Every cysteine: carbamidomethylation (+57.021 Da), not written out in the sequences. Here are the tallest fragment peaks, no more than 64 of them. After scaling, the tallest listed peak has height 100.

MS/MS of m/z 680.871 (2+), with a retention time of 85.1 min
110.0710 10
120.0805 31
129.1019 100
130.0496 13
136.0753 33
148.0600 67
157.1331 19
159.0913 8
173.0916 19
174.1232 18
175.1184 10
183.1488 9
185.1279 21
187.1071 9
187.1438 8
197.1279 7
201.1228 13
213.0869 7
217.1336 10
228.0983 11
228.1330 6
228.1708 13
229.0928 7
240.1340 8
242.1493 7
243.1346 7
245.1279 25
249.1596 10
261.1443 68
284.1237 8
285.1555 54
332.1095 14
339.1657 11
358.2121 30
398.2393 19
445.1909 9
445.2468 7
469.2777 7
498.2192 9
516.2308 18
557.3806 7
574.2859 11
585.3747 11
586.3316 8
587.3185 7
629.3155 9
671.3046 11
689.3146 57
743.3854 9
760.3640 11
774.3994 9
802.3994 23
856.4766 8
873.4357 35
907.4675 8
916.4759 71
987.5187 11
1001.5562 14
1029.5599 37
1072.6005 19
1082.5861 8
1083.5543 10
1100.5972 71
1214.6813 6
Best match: KVPFISEDIALE [very strong, 99%]
Bonds covered: 6 of 11; Protein match: Photosystem I reaction center subunit N, chloroplastic (PSAN, P49107); Species: Arabidopsis thaliana; Precursor neutral mass: 1359.727 Da; Cleavage: one end was not made by the enzyme; Order taken from the database: K1-V2, P3-I5, S6-D8
Ion assignments:
- 148.0600: y(1)
- 261.1443: y(2)
- 228.1708: b(2)
- 585.3747: b(5)
- 916.4759: b(8)
- 1029.5599: b(9)
- 1100.5972: b(10)
- 130.0496: y(1)-H2O
- 243.1346: y(2)-H2O
- 1082.5861: b(10)-H2O
- 557.3806: a(5)
- 1072.6005: a(10)
- 332.1095: internal SED
- 358.2121: internal PFI
- 445.1909: internal ISED
- 445.2468: internal PFIS
- 574.2859: internal PFISE
- 689.3146: internal PFISED
- 120.0805: Imm-F

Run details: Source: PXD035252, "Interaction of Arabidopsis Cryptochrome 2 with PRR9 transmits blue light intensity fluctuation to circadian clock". The biological material was derived from Arabidopsis thaliana. Sample details: genotype: PRR9:PRR9-GFP transgenic; material: seedlings; treatment: blue light 40 µmol m-2 s-1; time: 5 h blue light from ZT0 (ZT5); medium: MS medium with 3% sucrose; extract: GFP-Trap immunoprecipitation of PRR9-GFP, on-bead trypsin digest. Proteolytic enzyme: trypsin. Setup: Orbitrap Fusion Lumos, HCD.